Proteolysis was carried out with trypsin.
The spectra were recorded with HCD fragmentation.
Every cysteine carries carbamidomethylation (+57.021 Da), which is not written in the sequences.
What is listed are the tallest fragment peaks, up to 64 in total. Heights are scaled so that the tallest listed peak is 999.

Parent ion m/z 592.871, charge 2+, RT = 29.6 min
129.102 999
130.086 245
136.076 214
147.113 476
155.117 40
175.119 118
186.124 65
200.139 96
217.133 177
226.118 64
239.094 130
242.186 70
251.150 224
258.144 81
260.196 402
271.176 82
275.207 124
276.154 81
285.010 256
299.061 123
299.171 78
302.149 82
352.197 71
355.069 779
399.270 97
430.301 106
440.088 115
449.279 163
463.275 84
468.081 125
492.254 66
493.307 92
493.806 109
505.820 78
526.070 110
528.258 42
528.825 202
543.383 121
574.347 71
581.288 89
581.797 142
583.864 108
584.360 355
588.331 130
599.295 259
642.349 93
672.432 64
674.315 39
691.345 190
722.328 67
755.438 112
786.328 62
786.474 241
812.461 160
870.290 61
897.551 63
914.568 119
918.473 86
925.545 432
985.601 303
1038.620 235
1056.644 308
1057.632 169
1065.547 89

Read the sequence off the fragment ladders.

In neutral form, the 2+ precursor at m/z 592.871 has a mass of 1183.727 Da.

y-ion ladder, read starting at the C-terminus, from H2O plus a proton (19.018):
y1 147.113: +128.095 = K
y2 260.196: +113.083 = L/I
y4 430.301: +170.105 = possibly A + V, or G + L/I
y5 543.383: +113.082 = L/I
y6 672.432: +129.049 = E
y7 786.474: +114.042 = N
y8 914.568: +128.094 = K
y9 985.601: +71.033 = A
y10 1056.644: +71.043 = A
From the end of the y ladder to the whole peptide (MH+): 128.09 = K

b-ion series, N-terminus onward, starting at 1.007 (a proton):
b2 200.139: +199.132 = possibly A + K
b3 271.176: +71.037 = A
b4 399.270: +128.094 = K
b6 642.349: +243.079 = possibly D + Q, or E + N
b7 755.438: +113.089 = L/I
b8 812.461: +57.023 = G
b9 925.545: +113.084 = L/I
b10 1038.620: +113.075 = L/I
From: last b ion; to: whole peptide (MH+ - H2O); difference: 128.10 = K

The peptide that matches is KAAKNEIGILK, with a calculated mass of 1183.729 Da. Telling L from I takes more than these masses.

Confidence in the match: 99%
Explained peaks: 147.11 is y1 +K, 260.20 is y2 +L, 430.30 is y4 +GI, 543.38 is y5 +I, 672.43 is y6 +E, 786.47 is y7 +N, 914.57 is y8 +K, 985.60 is y9 +A, 493.31 is y9(2+), 1056.64 is y10 +A, 528.83 is y10(2+), 200.14 is b2 +KA, 271.18 is b3 +A, 399.27 is b4 +K, 642.35 is b6 +NE, 755.44 is b7 +I, 812.46 is b8 +G, 925.55 is b9 +I, 463.28 is b9(2+), 1038.62 is b10 +L, 129.10 is y1-18, 130.09 is y1-17, 242.19 is y2-18, 897.55 is y8-17, 449.28 is y8-17(2+), 583.86 is p-18(2+), 584.36 is p-17(2+), 493.81 is y9(2+) M+1